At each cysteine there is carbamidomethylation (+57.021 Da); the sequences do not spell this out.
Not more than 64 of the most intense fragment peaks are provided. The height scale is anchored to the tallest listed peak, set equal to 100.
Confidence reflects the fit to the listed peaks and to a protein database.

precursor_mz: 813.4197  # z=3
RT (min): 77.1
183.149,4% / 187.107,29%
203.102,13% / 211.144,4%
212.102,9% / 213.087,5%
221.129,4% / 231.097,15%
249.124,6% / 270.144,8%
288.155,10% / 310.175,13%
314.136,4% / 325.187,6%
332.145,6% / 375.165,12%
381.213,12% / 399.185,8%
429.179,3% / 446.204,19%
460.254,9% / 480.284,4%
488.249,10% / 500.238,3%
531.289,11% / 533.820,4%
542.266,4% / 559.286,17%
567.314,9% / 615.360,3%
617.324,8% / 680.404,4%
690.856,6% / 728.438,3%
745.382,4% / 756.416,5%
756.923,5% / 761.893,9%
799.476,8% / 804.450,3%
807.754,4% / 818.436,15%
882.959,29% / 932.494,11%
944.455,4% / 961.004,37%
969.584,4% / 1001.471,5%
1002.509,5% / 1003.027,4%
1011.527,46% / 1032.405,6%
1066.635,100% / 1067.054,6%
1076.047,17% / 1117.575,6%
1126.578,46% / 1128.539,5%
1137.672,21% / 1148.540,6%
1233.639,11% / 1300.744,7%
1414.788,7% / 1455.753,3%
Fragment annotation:
- 310.175: y2 +YK
- 381.213: y3 +A
- 480.284: y4 +V
- 567.314: y5 +S
- 680.404: y6 +L
- 761.893: y13++
- 818.436: y14++ +L
- 882.959: y15++ +E
- 932.494: y16++ +V
- 961.004: y17++ +G
- 1011.527: y18++ +T
- 1076.047: y19++ +E
- 1126.578: y20++ +T
- 187.107: b2 +SV
- 288.155: b3 +T
- 1067.054: y19-H2O++
- 1117.575: y20-H2O++
- 270.144: b3-H2O
- 399.185: b4-H2O
- 500.238: b5-H2O
- 203.102: internal-TE-CO
- 213.087: internal-TE-H2O
- 231.097: internal-TE
- 314.136: internal-TET-H2O
- 332.145: internal-TET
Suggested sequence: SVTETGVELSNEERNLLSVAYK (99%)
Mods: none; Calculated monoisotopic mass: 2437.2336 Da; Precursor error: +1.5 ppm; Residues the ladder does not order: S1-V2, S10-L16, Y21-K22
Another precursor seems to contribute: DM(+15.99)HGDSPYLIM(+15.99)FGPDICGPGTK (3+, m/z 814.03): y9 944.455, y10 1001.471, b9 1032.405, y11 1148.540

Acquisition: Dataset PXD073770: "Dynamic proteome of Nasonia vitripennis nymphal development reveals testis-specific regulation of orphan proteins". The biological material was derived from Nasonia vitripennis. Protein cleavage by trypsin. These spectra were measured on Q Exactive HF.